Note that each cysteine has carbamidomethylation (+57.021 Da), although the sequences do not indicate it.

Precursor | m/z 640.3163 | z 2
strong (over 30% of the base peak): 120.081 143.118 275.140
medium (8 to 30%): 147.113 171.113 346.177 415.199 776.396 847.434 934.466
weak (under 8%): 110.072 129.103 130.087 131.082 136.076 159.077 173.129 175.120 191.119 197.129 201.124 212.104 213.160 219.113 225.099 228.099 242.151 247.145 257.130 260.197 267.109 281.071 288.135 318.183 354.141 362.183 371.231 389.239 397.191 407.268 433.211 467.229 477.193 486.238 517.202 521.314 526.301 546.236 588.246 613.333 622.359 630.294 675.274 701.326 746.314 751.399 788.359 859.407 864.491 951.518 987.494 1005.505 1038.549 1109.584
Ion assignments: 110.072 immonium H; 120.081 immonium F; 129.103 y1-H2O; 130.087 y1-NH3; 131.082 int(AS-CO); 136.076 immonium Y; 147.113 y1; 159.077 int(AS); 191.119 int(FA-CO); 219.113 int(FA); 225.099 int(SH); 247.145 a2; 257.130 b2-H2O; 260.197 y2; 267.109 int(HE); 275.140 b2; 318.183 a3; 346.177 b3; 354.141 int(SHE); 371.231 y3-H2O; 389.239 y3; 415.199 b4-H2O; 433.211 b4; 467.229 int(SHEL); 486.238 b5-H2O; 517.202 int(YSHE); 526.301 y4; 613.333 y5; 776.396 y6; 847.434 y7; 934.466 y8; 987.494 y9-H2O; 1005.505 y9
Top candidate: [Formyl]-VFASAYSHELK
P(correct): 85%
Alternatives: another sequence or form (15%)
Chemical formula: C59H86N14O18
Calculated mass: 1278.6245 Da
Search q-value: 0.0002
Protein match: Ribosomal protein L5 homologue (smu4331, Q2WEJ8)
Observed mass: 1278.618 Da

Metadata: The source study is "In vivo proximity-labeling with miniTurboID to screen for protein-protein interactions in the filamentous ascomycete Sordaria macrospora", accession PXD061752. Material from Sordaria macrospora was analysed. Mycelium grown 3 days in BMM, biotin pulse; lysis, Strep-Tactin affinity capture of biotinylated proteins, SDS-PAGE, in-gel trypsin digestion, C18 StageTips; nanoLC C18 on Q Exactive HF, data-dependent top10 HCD; MaxQuant LFQ. Conditions of this sample: material: mycelium, biotin affinity-enriched proteins; medium: Biomalt maize medium. Protein digestion was performed with trypsin. Acquisition instrument: Q Exactive HF. Fragments with a clear isotope pattern were recalculated as singly charged ions.